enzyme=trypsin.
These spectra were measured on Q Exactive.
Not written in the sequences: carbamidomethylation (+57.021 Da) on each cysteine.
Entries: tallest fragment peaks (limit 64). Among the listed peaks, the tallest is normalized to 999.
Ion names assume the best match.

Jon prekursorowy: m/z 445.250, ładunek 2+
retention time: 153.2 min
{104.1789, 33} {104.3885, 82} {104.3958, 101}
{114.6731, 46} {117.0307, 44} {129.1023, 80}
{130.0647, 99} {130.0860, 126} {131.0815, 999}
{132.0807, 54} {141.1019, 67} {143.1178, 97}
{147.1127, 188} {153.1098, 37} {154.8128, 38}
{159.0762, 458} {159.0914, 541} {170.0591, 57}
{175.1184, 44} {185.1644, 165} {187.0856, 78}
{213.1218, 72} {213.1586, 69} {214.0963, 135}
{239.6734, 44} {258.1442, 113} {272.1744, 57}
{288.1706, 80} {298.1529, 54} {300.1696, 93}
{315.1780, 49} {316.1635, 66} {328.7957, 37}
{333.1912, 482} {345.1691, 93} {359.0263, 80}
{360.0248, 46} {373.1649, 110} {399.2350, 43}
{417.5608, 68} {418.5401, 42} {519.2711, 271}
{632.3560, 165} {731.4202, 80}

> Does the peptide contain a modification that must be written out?
None.

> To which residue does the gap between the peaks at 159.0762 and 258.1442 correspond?
The spacing of 99.0680 matches valine (V), whose residue mass is 99.0684.

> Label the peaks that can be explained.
{"147.1127": "y1", "333.1912": "y2", "519.2711": "y3", "632.3560": "y4", "731.4202": "y5", "159.0762": "b2", "258.1442": "b3", "129.1023": "y1-H2O", "130.0860": "y1-NH3", "316.1635": "y2-NH3", "131.0815": "a2", "185.1644": "VL-CO internal", "213.1586": "VL internal", "272.1744": "LW-CO internal", "300.1696": "LW internal", "345.1691": "WW-CO internal", "373.1649": "WW internal", "159.0914": "immonium W"}

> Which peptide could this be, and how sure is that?
SAVLWWK, 99%

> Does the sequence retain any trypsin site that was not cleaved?
Count: 0.

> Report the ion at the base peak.
The peak at m/z 131.0815 belongs to a2, i.e. the first 2 residues (SA), charge 1+, minus CO.

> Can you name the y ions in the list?
y1, y2, y3, y4 and y5.